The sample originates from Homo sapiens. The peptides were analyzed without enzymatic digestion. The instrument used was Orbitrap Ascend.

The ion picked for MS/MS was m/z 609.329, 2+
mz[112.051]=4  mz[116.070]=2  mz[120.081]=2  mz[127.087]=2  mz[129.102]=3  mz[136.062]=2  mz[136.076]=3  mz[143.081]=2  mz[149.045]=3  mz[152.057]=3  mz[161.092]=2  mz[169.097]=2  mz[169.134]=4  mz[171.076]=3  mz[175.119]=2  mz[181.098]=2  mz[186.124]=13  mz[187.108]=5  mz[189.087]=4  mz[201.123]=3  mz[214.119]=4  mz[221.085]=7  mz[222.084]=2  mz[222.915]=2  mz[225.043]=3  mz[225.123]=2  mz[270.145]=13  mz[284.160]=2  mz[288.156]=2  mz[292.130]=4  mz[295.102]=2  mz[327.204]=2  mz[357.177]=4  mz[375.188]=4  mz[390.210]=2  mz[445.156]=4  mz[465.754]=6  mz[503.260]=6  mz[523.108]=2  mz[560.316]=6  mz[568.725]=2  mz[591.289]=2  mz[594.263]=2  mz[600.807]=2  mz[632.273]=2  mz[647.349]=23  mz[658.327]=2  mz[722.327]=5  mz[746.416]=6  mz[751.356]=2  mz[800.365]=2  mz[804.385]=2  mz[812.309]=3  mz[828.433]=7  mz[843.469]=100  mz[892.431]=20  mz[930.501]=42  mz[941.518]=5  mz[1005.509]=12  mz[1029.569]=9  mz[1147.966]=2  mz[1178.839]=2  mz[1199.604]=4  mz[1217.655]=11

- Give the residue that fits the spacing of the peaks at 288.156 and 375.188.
  The separation is 87.032, consistent with serine (S) at residue mass 87.032.

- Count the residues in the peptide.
  12 amino acid residues.

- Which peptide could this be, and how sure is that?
  STVSPVSGINTR [0.99]

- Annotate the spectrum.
  a2 at 161.092; int. VS-H2O at 169.097; b2-H2O at 171.076; y1 at 175.119; int. VS at 187.108; b2 at 189.087; int. TV at 201.123; b3-H2O at 270.145; int. VSP at 284.160; b3 at 288.156; b4-H2O at 357.177; b4 at 375.188; y3 at 390.210; y9^2 at 465.754; y5 at 560.316; y6 at 647.349; y7 at 746.416; y8 at 843.469; y9 at 930.501; y10 at 1029.569; precursor at 1217.655

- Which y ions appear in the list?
  y1, y3, y5, y6, y7, y8, y9 and y10.

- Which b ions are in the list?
  b2, b3 and b4.